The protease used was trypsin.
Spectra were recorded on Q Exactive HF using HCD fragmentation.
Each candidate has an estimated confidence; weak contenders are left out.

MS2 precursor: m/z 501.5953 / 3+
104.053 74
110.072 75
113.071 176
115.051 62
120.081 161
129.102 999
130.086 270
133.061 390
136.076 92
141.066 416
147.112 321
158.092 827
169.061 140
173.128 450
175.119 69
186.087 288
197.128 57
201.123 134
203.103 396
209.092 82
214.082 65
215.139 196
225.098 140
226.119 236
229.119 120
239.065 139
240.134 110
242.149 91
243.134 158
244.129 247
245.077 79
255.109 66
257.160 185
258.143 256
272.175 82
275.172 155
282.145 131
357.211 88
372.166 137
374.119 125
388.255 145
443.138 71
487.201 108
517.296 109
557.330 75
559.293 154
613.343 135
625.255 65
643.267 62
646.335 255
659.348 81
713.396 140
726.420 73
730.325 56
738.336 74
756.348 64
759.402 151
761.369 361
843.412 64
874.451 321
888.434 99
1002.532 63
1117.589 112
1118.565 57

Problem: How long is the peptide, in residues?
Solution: A total of 13 residues.

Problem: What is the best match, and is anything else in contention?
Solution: NASLDKIDEELQK (confidence 0.99)

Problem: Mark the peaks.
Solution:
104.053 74 ?
110.072 75 ?
113.071 176 ?
115.051 62 ?
120.081 161 ?
129.102 999 y1-H2O
130.086 270 y1-NH3
133.061 390 ?
136.076 92 ?
141.066 416 ?
147.112 321 y1
158.092 827 a2
169.061 140 b2-NH3
173.128 450 ?
175.119 69 ?
186.087 288 b2
197.128 57 ?
201.123 134 ?
203.103 396 ?
209.092 82 ?
214.082 65 ?
215.139 196 ?
225.098 140 ?
226.119 236 ?
229.119 120 ?
239.065 139 ?
240.134 110 ?
242.149 91 ?
243.134 158 ?
244.129 247 ?
245.077 79 ?
255.109 66 b3-H2O
257.160 185 y2-H2O
258.143 256 y2-NH3
272.175 82 ?
275.172 155 y2
282.145 131 ?
357.211 88 internal-LDK
372.166 137 ?
374.119 125 internal-DEE
388.255 145 y3
443.138 71 ?
487.201 108 internal-IDEE
517.296 109 y4
557.330 75 ?
559.293 154 y9(2+)
613.343 135 ?
625.255 65 ?
643.267 62 ?
646.335 255 y5
659.348 81 y11(2+)
713.396 140 ?
726.420 73 ?
730.325 56 ?
738.336 74 ?
756.348 64 ?
759.402 151 ?
761.369 361 y6
843.412 64 ?
874.451 321 y7
888.434 99 ?
1002.532 63 y8
1117.589 112 y9
1118.565 57 ?

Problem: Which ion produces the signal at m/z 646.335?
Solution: mz=646.335; ion=y5; description=the last 5 residues (EELQK), charge 1+

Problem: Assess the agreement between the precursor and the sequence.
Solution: Calculated m/z 501.5947 implies an error of +1.1 ppm.

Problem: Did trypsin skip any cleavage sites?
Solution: The enzyme failed to cut after K6, giving a count of 1.